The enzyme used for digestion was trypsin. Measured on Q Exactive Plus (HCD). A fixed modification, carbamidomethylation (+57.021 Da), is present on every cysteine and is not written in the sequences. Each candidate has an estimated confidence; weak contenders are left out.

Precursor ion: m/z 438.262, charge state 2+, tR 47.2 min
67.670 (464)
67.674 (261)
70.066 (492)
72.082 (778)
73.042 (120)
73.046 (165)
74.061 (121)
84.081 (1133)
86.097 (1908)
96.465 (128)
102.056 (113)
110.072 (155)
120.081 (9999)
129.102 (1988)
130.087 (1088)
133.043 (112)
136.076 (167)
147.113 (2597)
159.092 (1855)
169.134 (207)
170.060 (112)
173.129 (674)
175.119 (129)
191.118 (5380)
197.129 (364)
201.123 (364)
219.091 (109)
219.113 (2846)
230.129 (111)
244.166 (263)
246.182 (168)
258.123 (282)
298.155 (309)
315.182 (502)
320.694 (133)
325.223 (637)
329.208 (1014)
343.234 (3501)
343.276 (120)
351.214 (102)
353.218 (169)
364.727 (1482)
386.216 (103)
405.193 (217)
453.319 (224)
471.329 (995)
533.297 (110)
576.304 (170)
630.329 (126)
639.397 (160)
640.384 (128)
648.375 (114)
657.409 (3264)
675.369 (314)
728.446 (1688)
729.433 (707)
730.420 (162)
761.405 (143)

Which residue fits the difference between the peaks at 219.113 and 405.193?
The spacing comes out at 186.080. That corresponds to tryptophan (W), residue mass 186.079.

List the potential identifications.
1) FAWKPVK, 0.99

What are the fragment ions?
m/z 70.066: immonium P
m/z 72.082: immonium V
m/z 84.081: immonium K-NH3
m/z 120.081: immonium F
m/z 129.102: y1-H2O
m/z 130.087: y1-NH3
m/z 147.113: y1
m/z 159.092: immonium W
m/z 169.134: int. PV-CO
m/z 191.118: a2
m/z 197.129: int. PV
m/z 219.113: b2
m/z 230.129: int. AW-CO
m/z 246.182: y2
m/z 258.123: int. AW
m/z 315.182: int. WK
m/z 320.694: y5-NH3(2+)
m/z 325.223: y3-H2O
m/z 329.208: y5(2+)
m/z 343.234: y3
m/z 364.727: y6(2+)
m/z 386.216: int. AWK
m/z 405.193: b3
m/z 453.319: y4-H2O
m/z 471.329: y4
m/z 640.384: y5-NH3
m/z 657.409: y5
m/z 728.446: y6

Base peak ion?
The m/z 120.081 peak is immonium F, meaning the immonium ion of phenylalanine.

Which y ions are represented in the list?
y1, y2, y3, y4, y5 and y6.

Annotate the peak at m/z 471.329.
m/z: 471.329 | Ion: y4 | Description: the last 4 residues (KPVK), charge 1+